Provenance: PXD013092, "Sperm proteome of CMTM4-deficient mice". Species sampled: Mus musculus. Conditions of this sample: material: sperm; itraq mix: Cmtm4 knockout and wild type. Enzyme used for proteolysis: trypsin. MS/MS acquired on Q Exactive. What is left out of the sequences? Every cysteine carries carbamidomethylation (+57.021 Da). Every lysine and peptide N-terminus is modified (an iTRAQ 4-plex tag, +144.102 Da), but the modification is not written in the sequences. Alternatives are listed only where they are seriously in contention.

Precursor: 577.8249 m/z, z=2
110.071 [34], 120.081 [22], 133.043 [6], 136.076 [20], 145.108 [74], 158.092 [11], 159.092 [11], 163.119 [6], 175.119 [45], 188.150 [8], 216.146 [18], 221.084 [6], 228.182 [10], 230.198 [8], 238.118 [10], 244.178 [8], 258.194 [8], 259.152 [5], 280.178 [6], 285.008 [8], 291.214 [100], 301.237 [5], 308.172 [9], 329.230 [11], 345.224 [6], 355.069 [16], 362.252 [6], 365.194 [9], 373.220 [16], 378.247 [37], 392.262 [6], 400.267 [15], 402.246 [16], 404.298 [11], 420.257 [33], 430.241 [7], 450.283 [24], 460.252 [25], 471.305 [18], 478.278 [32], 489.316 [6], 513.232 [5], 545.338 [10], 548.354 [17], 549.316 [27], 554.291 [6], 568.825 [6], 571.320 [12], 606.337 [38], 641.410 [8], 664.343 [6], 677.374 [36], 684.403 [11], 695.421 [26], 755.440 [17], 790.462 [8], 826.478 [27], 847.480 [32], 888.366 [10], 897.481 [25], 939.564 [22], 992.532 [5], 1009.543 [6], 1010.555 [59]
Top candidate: YGLAWEK
Assignment confidence: 0.99
Modifications: only the fixed ones
Molecular formula: C50[13C]6H83N11[15N]2O13
Monoisotopic mass: 1153.6375 Da
Mass error: -2.0 ppm
Intensity explained: 42%
Bonds covered: 6 of 6
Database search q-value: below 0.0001
Residues the ladder does not order: none
Ion assignments:
- y1, 291.214
- y2, 420.257
- y3, 606.337
- y4, 677.374
- y5, 790.462
- y6, 847.480
- b1, 308.172
- b2, 365.194
- b3, 478.278
- b4, 549.316
- y2-H2O, 402.246
- a1, 280.178
- a3, 450.283
- parent-H2O++, 568.825
- immonium Y, 136.076
- immonium W, 159.092
- whole tag, 145.108